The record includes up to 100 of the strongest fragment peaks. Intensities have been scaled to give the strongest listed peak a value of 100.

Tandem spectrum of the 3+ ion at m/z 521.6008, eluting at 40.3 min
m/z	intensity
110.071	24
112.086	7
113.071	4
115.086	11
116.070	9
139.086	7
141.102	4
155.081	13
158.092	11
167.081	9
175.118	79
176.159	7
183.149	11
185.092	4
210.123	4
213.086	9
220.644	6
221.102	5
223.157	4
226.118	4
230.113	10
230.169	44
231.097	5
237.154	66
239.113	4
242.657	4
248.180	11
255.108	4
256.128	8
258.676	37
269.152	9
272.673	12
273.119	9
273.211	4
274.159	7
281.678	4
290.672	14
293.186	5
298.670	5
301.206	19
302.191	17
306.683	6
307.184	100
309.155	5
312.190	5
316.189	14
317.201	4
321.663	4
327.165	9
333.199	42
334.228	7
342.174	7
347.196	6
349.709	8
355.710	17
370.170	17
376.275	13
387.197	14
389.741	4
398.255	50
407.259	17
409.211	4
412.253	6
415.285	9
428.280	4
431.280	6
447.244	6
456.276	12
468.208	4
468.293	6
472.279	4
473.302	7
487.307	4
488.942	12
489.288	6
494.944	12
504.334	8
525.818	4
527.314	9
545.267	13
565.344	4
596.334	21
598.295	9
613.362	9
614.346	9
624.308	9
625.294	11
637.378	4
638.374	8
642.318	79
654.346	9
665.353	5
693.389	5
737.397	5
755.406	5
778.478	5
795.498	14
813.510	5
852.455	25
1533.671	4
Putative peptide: (tmt)-SRAS(ph)PIPGTPDR
Match probability: 99%
Monoisotopic mass: 1561.7817 Da; Precursor error: -0.7 ppm; Matched intensity: 50%; Backbone bonds with an ion: 9 of 11; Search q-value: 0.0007; From protein: Signal-induced proliferation-associated 1-like protein 2 (SIPA1L2, Q9P2F8); Location: 1078-1089; Observed mass: 1561.781 Da; Specificity: one end was not made by the enzyme; Residues the ladder does not order: G8-T9, P10-D11
Identified fragments: b(4)-H3PO4(2+) 307.184, y(1) 175.118, y(6) 642.318, b(2)(2+) 237.154, cleaved tag 230.169, y(8) 852.455, y(3)-NH3 370.170, b(5)-H3PO4(2+) 355.710, y(3) 387.197, y(5) 545.267, internal PG 155.081, b(3)(2+) 272.673, precursor-H3PO4(3+) 488.942, b(2)-NH3 456.276, y(6)-NH3 625.294, y(1)-NH3 158.092, internal PD 213.086, y(6)-H2O 624.308, b(3)-NH3 527.314, y(2)-NH3 273.119, b(4)-H3PO4 613.362, internal PGT 256.128, b(2) 473.302, R-NH3 immonium 112.086, b(6)-H3PO4(2+) 412.253, b(8)-H3PO4(2+) 489.288, y(7) 755.406, y(7)-H2O 737.397, internal PD-CO 185.092, b(1) 317.201, y(6)(2+) 321.663, internal PGTPD 468.208

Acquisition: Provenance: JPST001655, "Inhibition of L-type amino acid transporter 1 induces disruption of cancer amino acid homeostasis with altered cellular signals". Sample organism: Homo sapiens. Phosphoproteomics of three human biliary tract cancer cell lines treated briefly with the LAT1 inhibitor JPH203 versus untreated controls. Cells were treated for 15 or 30 minutes to find immediate phosphorylation signaling changes. Recorded for this sample: material: biliary tract cancer cells; strain: KKU-055; time: 30 min; extract: Fe(III)-IMAC phosphopeptide enrichment. Protease: trypsin. The peptides were measured on Q Exactive.